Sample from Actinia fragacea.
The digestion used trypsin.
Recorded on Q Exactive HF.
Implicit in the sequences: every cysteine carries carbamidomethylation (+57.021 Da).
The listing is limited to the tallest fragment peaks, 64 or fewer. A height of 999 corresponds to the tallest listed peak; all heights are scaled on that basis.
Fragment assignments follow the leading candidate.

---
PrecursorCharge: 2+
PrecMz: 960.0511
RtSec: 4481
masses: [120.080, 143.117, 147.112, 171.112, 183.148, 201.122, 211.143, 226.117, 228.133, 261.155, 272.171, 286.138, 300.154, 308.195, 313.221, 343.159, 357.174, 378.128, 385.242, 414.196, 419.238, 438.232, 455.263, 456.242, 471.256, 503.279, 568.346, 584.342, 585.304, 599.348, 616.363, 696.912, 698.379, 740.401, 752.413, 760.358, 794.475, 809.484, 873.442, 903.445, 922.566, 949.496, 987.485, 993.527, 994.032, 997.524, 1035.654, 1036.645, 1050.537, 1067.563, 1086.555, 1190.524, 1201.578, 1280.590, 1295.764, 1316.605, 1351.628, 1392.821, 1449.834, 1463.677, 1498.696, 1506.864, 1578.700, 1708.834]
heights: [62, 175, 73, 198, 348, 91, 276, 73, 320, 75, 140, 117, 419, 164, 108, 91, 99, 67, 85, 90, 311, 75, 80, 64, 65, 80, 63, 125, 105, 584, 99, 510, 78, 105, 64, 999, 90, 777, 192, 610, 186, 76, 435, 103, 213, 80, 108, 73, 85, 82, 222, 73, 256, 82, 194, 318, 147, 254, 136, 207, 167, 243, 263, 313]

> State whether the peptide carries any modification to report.
Nope.

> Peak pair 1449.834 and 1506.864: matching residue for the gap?
Here the gap is 57.030, a match for glycine (G) with its residue mass of 57.021.

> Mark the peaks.
y1 147.11
internal-IGG 228.13
y2 261.16
internal-DIG 286.14
b3 300.15
internal-PLP 308.20
internal-DIGG 343.16
internal-ADIG 357.17
internal-PPYL 471.26
internal-PPYLL 584.34
y5 599.35
y12++ 696.91
y7 809.48
y8 922.57
b10 997.52
y9 1035.65
y11 1295.76
y12 1392.82
y13 1449.83
y14 1506.86

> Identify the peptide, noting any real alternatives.
IADIGGPPYLLPLPQLNK
Conf.: near certain, 99%

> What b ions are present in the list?
b3 and b10.

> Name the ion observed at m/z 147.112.
Peak m/z 147.112 -> y1: the last residue (K), charge 1+.

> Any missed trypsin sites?
No site was missed.

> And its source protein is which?
Ester hydrolase C11orf54 homolog (LOC116287052, A0A6P8H9Y2, Actinia tenebrosa), residues 69 to 86.